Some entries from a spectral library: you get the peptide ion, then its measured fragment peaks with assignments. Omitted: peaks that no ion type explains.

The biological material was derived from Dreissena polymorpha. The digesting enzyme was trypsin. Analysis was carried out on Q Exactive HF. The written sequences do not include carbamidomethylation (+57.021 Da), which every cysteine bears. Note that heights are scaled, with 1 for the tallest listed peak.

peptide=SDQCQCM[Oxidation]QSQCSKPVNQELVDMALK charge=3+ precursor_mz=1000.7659
216.135=0.15(internal SK) 243.109=0.04(internal NQ) 248.070=0.04(internal CS) 260.196=0.25(y_2) 276.102=0.04(internal M[Oxidation]Q)
289.095=0.31(internal QC) 311.172=0.04(internal PVN) 313.113=0.07(b_3-H2O) 318.112=0.04(internal DMA) 331.124=0.29(b_3)
331.233=0.14(y_3) 372.148=0.05(internal NQE) 376.166=0.08(internal CSK) 417.154=0.05(internal QCQ) 436.134=0.14(internal QCM[Oxidation])
439.230=0.04(internal PVNQ) 462.274=0.35(y_4) 463.161=0.06(a_4) 491.158=0.20(b_4) 568.268=0.07(internal PVNQE)
577.301=0.39(y_5) 619.212=0.05(b_5) 676.370=0.19(y_6) 678.859=0.06(y_12²⁺) 681.359=0.05(internal PVNQEL)
742.909=0.07(y_13²⁺) 789.453=0.21(y_7) 866.436=0.17(y_15²⁺) 918.493=0.15(y_8) 921.962=0.06(y_16-NH3²⁺)
973.988=0.14(y_17²⁺) 974.487=0.31(y_17²⁺+i) 1029.508=0.17(y_18-NH3²⁺) 1046.551=0.13(y_9) 1111.535=0.08(y_19²⁺)
1191.549=0.15(y_20²⁺) 1259.657=0.07(y_11) 1335.600=0.06(y_22²⁺) 1339.685=0.06(y_12-NH3) 1340.679=0.07(y_12-NH3+i)
1356.718=1.00(y_12)
Confidence in the match: probable, 90%

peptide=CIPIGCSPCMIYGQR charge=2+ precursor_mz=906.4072
133.043=0.09(a_1) 136.076=0.02(imm Y) 175.120=0.09(y_1) 183.149=0.60(internal IP-CO) 211.144=0.18(internal IP)
246.127=1.00(a_2) 258.088=0.01(internal PC) 268.165=0.12(internal PIG) 274.121=0.21(b_2) 303.177=0.01(y_2)
305.091=0.01(internal GCS) 331.143=0.01(internal IGC) 360.198=0.11(y_3) 371.174=0.05(b_3) 389.130=0.01(internal PCM)
428.197=0.08(internal PIGC) 502.215=0.02(internal PCMI) 506.238=0.02(y_4-NH3) 512.738=0.04(y_8²⁺) 523.262=0.19(y_4)
636.351=0.06(y_5) 767.383=0.05(y_6) 769.850=0.16(y_13²⁺) 927.414=0.04(y_7) 1024.470=0.48(y_8)
1111.501=0.25(y_9) 1271.532=0.13(y_10) 1311.531=0.01(y_11-NH3) 1328.555=0.74(y_11) 1441.643=0.13(y_12)
1521.661=0.02(y_13-NH3) 1538.691=0.54(y_13)
Confidence in the match: confident, 99%

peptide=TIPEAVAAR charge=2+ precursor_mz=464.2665
70.066=0.72(imm P) 72.081=0.22(imm V) 74.061=0.08(a_1) 84.045=0.08(imm E-H2O) 86.097=0.76(imm L/I)
102.055=0.08(imm E) 158.092=0.08(y_1-NH3) 175.119=0.37(y_1) 187.144=1.00(a_2) 199.108=0.26(internal PE-CO)
215.140=0.06(b_2) 227.103=0.26(internal PE) 298.140=0.21(internal PEA) 317.190=0.06(y_3) 357.201=0.48(y_7²⁺)
416.261=0.08(y_4) 487.298=0.62(y_5) 616.340=0.37(y_6) 713.393=0.51(y_7)
Confidence in the match: confident, 99%

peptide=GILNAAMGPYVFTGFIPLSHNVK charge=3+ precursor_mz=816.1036
171.113=0.16(b_2) 257.125=0.11(internal NAA) 284.197=0.07(b_3) 286.122=0.03(internal MGP) 299.173=0.11(internal LNA)
318.146=0.17(internal GPY) 360.228=0.07(y_3) 381.215=0.02(b_4-NH3) 389.218=0.10(y_7-NH3²⁺) 397.729=0.09(y_7²⁺)
417.215=0.08(internal GPYV) 435.236=0.03(internal PLSH) 452.251=0.06(b_5-NH3) 469.277=0.03(b_5) 497.285=0.15(y_4)
523.289=0.03(b_6-NH3) 549.275=0.12(internal PLSHN) 584.314=0.16(y_5) 648.345=0.17(internal PLSHNV) 776.442=0.04(y_7-H2O)
777.426=0.08(y_7-NH3) 794.453=1.00(y_7) 888.483=0.03(y_16²⁺) 907.543=0.15(y_8) 1054.602=0.08(y_9)
1111.625=0.30(y_10) 1212.679=0.26(y_11) 1341.726=0.03(y_12-H2O) 1359.747=0.37(y_12) 1458.824=0.06(y_13)
1459.815=0.06(y_13+i) 1718.917=0.03(y_15) 1775.938=0.02(y_16)
Confidence in the match: confident, 99%